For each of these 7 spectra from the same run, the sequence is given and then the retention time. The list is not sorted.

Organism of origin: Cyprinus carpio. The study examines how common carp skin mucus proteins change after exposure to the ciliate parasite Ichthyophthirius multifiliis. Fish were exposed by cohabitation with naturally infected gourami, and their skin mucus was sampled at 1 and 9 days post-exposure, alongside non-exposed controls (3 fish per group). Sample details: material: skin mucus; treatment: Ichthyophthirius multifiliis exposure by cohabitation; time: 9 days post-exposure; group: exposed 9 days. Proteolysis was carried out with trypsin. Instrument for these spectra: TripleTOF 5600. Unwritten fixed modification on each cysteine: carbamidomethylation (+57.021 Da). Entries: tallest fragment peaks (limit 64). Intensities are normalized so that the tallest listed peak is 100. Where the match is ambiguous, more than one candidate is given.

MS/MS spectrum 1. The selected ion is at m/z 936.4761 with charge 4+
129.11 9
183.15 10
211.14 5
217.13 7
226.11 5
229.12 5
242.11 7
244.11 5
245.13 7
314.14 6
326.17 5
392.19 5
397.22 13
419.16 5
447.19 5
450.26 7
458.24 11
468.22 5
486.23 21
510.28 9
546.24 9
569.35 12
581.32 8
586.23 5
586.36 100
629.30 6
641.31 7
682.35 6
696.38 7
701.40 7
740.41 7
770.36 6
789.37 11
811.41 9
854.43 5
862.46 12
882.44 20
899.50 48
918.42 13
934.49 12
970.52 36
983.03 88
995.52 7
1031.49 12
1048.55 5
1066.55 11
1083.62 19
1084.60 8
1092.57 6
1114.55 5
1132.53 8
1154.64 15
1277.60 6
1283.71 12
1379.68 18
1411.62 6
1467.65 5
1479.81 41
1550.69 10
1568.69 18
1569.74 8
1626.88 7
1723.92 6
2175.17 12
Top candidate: DKGPYEVELTYDGTPIPGSPFPVEAIAPTDPSKVR
Estimated confidence: near certain, 99%
Peak labels: 217.13 is internal PF-CO | 226.11 is b2-H2O | 242.11 is internal PGS | 245.13 is internal PF | 326.17 is internal PVE | 450.26 is y8(2+) | 486.23 is internal PGSPF | 569.35 is y5-NH3 | 586.36 is y5 | 701.40 is y6 | 740.41 is y14(2+) | 789.37 is b7 | 862.46 is y16(2+) | 899.50 is y8 | 918.42 is b8 | 934.49 is y18(2+) | 970.52 is y9 | 983.03 is y19(2+) | 1031.49 is b9 | 1083.62 is y10 | 1114.55 is b10-H2O | 1132.53 is b10 | 1154.64 is y11 | 1277.60 is b11-H2O | 1283.71 is y12 | 1467.65 is b13 | 1479.81 is y14 | 1550.69 is b14-H2O | 1568.69 is b14 | 1626.88 is y15 | 1723.92 is y16 | 2175.17 is y21
Eluted at 88.7 min

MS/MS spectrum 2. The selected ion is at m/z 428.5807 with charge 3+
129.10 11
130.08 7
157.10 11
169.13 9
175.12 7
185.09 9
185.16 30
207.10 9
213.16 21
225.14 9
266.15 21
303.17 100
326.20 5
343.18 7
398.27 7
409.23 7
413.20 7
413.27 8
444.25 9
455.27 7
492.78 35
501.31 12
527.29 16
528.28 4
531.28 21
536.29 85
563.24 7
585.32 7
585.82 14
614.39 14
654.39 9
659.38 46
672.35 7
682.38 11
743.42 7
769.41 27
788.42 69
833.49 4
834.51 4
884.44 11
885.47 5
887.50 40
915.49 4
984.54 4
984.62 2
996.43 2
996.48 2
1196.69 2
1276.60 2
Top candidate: LVSPVEKLDQR
Estimated confidence: near certain, 99%
Peak labels: 157.10 is internal SP-CO | 175.12 is y1 | 185.09 is internal SP | 185.16 is a2 | 213.16 is b2 | 266.15 is y4(2+) | 303.17 is y2 | 413.20 is internal SPVE | 444.25 is y7(2+) | 492.78 is y8(2+) | 527.29 is y9-H2O(2+) | 531.28 is y4 | 536.29 is y9(2+) | 585.82 is y10(2+) | 659.38 is y5 | 788.42 is y6 | 887.50 is y7 | 984.54 is y8
Eluted at 24.7 min

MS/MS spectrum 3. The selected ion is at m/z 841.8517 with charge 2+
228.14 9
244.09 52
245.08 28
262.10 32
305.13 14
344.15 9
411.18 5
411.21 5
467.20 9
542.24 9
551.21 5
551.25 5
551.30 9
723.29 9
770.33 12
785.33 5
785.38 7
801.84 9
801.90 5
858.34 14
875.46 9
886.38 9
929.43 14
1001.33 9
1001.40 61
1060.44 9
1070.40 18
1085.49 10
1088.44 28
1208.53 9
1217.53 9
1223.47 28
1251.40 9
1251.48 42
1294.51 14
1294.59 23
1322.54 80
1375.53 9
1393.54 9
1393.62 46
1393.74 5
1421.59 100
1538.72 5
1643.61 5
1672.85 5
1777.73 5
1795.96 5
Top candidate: GSSYRDGYDSYAVQD
Estimated confidence: near certain, 99%
Peak labels: 228.14 is internal VQ | 244.09 is y2-H2O | 245.08 is y2-NH3 | 262.10 is y2 | 344.15 is y3-NH3 | 551.25 is b5 | 886.38 is b8 | 1001.40 is b9 | 1060.44 is a10 | 1070.40 is b10-H2O | 1088.44 is b10 | 1251.48 is b11 | 1322.54 is b12 | 1421.59 is b13
Eluted at 28.2 min

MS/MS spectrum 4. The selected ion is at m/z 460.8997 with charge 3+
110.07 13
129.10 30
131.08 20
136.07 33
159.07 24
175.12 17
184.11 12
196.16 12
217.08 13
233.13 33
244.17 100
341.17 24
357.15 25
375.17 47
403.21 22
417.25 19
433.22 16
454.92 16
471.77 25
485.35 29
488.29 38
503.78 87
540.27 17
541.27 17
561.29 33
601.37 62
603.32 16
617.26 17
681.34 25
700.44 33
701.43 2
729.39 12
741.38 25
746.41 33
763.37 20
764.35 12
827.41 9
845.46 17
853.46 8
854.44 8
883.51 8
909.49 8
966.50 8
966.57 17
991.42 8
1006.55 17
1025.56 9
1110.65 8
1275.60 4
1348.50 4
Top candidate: TGTDPYNM(ox)LKPK
Estimated confidence: near certain, 99%
Peak labels: 131.08 is a2 | 136.07 is Imm-Y | 159.07 is b2 | 217.08 is internal TD | 244.17 is y2 | 357.15 is b4-H2O | 375.17 is internal PYN | 485.35 is y4 | 503.78 is y8(2+) | 561.29 is y9(2+) | 617.26 is b6-H2O | 729.39 is y6-NH3 | 746.41 is y6 | 909.49 is y7 | 991.42 is b9-H2O | 1006.55 is y8
Eluted at 16.4 min

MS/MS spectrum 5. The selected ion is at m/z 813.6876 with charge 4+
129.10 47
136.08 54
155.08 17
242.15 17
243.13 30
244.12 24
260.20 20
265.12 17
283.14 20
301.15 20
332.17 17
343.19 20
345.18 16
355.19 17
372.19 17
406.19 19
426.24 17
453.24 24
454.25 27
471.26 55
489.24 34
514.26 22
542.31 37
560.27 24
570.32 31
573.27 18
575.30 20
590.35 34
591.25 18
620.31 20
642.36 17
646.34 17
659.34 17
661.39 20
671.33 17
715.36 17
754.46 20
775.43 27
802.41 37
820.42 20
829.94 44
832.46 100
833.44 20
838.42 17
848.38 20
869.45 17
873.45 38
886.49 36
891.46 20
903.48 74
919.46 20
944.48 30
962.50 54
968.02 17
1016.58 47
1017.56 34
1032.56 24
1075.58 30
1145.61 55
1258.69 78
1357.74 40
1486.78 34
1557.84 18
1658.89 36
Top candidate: VGATAAVYSAAILEYLTAEVLELAGNASKDLK
Estimated confidence: near certain, 99%
Peak labels: 129.10 is a2 | 136.08 is Imm-Y | 242.15 is internal AAV | 243.13 is internal LE | 260.20 is y2 | 343.19 is internal TAAV | 453.24 is b6-H2O | 471.26 is b6 | 570.32 is b7 | 590.35 is y5 | 661.39 is y6 | 775.43 is y7 | 802.41 is b9-H2O | 820.42 is b9 | 829.94 is y16(2+) | 832.46 is y8 | 873.45 is b10-H2O | 886.49 is y17(2+) | 891.46 is b10 | 903.48 is y9 | 944.48 is b11-H2O | 962.50 is b11 | 968.02 is y18(2+) | 1016.58 is y10 | 1032.56 is y19(2+) | 1075.58 is b12 | 1145.61 is y11 | 1258.69 is y12 | 1357.74 is y13 | 1486.78 is y14 | 1557.84 is y15 | 1658.89 is y16
Eluted at 129.7 min

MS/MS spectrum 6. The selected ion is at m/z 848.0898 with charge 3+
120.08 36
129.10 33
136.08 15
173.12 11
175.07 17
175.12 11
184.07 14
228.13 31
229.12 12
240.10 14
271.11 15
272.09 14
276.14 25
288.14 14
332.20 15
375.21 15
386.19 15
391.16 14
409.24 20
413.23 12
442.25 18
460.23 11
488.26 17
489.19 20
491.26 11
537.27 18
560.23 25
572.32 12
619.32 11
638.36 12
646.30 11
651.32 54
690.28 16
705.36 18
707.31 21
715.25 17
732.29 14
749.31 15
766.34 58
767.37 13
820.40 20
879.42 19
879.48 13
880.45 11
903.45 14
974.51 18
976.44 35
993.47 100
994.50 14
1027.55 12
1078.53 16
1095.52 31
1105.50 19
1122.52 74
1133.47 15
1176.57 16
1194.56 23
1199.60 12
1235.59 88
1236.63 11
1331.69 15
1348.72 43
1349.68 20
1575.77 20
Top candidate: DSSQAAFLFQVLLENLDNQFSR
Estimated confidence: near certain, 99%
Peak labels: 120.08 is Imm-F | 175.12 is y1 | 228.13 is internal QV | 229.12 is internal LD | 272.09 is b3-H2O | 489.19 is b5 | 537.27 is y4 | 560.23 is b6 | 651.32 is y5 | 690.28 is b7-NH3 | 707.31 is b7 | 749.31 is y6-NH3 | 766.34 is y6 | 820.40 is b8 | 879.42 is y7 | 976.44 is y8-NH3 | 993.47 is y8 | 1027.55 is y17(2+) | 1095.52 is b10 | 1105.50 is y9-NH3 | 1122.52 is y9 | 1176.57 is b11-H2O | 1194.56 is b11 | 1235.59 is y10
Eluted at 129.7 min

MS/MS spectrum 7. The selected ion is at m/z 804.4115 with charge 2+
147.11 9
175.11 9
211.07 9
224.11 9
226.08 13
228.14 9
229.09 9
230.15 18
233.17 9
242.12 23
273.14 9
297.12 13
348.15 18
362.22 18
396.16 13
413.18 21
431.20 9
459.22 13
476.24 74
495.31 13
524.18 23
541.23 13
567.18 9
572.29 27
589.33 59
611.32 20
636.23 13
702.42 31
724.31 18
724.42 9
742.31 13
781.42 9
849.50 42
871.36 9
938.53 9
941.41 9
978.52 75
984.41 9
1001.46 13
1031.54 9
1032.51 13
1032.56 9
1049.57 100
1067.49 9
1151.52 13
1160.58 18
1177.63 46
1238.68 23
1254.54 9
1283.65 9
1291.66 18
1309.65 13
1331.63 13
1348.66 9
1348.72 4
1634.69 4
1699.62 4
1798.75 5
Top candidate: GTTGNQAEFIINNTK
Estimated confidence: very likely, 90%
Peak labels: 147.11 is y1 | 228.14 is internal IN | 229.09 is internal NN | 230.15 is y2-H2O | 242.12 is b3-H2O | 348.15 is internal AEF | 413.18 is b5-H2O | 459.22 is y4-NH3 | 476.24 is y4 | 541.23 is b6-H2O | 572.29 is y5-NH3 | 589.33 is y5 | 702.42 is y6 | 742.31 is b8-NH3 | 849.50 is y7 | 978.52 is y8 | 1001.46 is b10-H2O | 1031.54 is y9-H2O | 1049.57 is y9 | 1160.58 is y10-NH3 | 1177.63 is y10 | 1291.66 is y11 | 1348.66 is y12
Eluted at 34.5 min